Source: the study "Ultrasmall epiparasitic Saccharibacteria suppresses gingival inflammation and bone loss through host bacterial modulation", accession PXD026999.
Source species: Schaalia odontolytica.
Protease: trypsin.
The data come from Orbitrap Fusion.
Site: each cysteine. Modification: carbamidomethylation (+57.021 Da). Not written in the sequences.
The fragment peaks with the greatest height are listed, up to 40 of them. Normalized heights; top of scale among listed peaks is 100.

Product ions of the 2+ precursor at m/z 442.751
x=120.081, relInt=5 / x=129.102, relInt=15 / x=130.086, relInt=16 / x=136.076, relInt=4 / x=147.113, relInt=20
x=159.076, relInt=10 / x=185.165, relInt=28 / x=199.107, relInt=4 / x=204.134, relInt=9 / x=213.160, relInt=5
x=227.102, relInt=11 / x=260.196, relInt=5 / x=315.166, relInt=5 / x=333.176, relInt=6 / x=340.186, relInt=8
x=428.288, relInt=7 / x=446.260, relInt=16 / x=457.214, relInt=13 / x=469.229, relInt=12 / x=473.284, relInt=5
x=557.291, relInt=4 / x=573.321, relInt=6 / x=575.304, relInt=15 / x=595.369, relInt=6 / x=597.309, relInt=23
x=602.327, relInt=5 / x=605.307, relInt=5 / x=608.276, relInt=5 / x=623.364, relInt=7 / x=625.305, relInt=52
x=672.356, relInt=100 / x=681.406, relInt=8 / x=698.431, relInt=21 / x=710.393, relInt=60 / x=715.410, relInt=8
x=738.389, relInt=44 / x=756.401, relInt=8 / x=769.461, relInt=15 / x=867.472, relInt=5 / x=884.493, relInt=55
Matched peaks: 147.113 y1 | 260.196 y2 | 428.288 y4 | 698.431 y6 | 769.461 y7 | 457.214 b4 | 625.305 b6 | 738.389 b7 | 129.102 y1-H2O | 130.086 y1-NH3 | 681.406 y6-NH3 | 608.276 b6-NH3 | 159.076 a2 | 597.309 a6 | 710.393 a7 | 884.493 p
Top hit: DANRPALK [secure, 99%]
Mods: none
Chemical formula: C37H65N13O12
Intensity explained: 56%
Cleavages seen: 5 of 7
From protein: Small ribosomal subunit protein uS9 (rpsI, A0A6N2SHB8)
Location: 125-132
Protein's organism: Schaalia odontolytica
Observed mass: 883.487 Da